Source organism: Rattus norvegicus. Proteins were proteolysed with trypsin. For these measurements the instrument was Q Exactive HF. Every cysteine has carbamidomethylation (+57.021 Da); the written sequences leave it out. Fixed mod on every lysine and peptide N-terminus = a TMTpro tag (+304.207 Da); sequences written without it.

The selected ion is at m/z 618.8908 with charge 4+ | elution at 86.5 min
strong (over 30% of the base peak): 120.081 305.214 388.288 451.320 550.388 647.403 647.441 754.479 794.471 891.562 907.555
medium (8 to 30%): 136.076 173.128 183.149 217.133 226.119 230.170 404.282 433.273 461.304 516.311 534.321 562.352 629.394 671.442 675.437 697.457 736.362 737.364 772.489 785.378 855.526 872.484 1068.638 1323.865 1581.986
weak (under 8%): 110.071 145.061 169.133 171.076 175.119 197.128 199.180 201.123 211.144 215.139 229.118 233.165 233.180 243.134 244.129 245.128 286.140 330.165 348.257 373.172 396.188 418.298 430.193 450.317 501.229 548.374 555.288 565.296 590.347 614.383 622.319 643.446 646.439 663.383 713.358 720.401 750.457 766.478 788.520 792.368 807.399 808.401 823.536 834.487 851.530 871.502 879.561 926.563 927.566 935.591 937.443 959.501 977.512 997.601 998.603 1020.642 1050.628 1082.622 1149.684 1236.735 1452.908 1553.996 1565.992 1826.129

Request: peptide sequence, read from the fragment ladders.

Precursor m/z 618.8908 at 4+ works out to 2471.534 Da neutral mass.

Reading the y ions from the C-terminus, with water plus a proton (19.018) as the start:
y1 451.320: +432.302 = K(+304.21)
y2 550.388: +99.068 = V
y3 647.441: +97.053 = P
y5 891.562: +244.121 = a gap that could be F + P, or L/I + M
y6 1323.865: +432.303 = K(+304.21)
y7 1452.908: +129.043 = E
y8 1565.992: +113.084 = L/I
End of the y ladder to MH+: 906.55 = an open gap

b series from the N-terminal end, starting value H+ (1.007):
b1 433.273: +432.266 = Q with the terminal +304.21
b2 534.321: +101.048 = T
b3 647.403: +113.082 = L/I
b4 794.471: +147.068 = F
b5 907.555: +113.084 = L/I
b6 1020.642: +113.087 = L/I
b7 1149.684: +129.042 = E
b8 1581.986: +432.302 = K(+304.21)

These steps get as far as QTLFLLEK(244.121 Da)PVK, leaving the gaps open. I and L are not distinguished.

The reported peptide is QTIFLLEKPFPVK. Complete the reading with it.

244.121: PF, 244.121 by calculation
Its calculated mass is 2471.534 Da, and the precursor gives 2471.534.

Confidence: 0.99
Fragment ions: y1 451.320, y3 647.441, b4 794.471, imm. F 120.081, y2 550.388, b3 647.403, b5 907.555, y5 891.562, cleaved tag 305.214, b2 534.321, b8 1581.986, EK internal 562.352, LEKP internal 772.489, LEK internal 675.437, PF-CO internal 217.133, b2-H2O 516.311, b1 433.273, b3-H2O 629.394, y6 1323.865, a8 1553.996, PV-CO internal 169.133, y7 1452.908, parent-H2O++++ 614.383, PF internal 245.128, y8 1565.992, LLEK internal 788.520, a5 879.561, b6 1020.642, LE internal 243.134, b7 1149.684, a4 766.478, TI internal 215.139, PV internal 197.128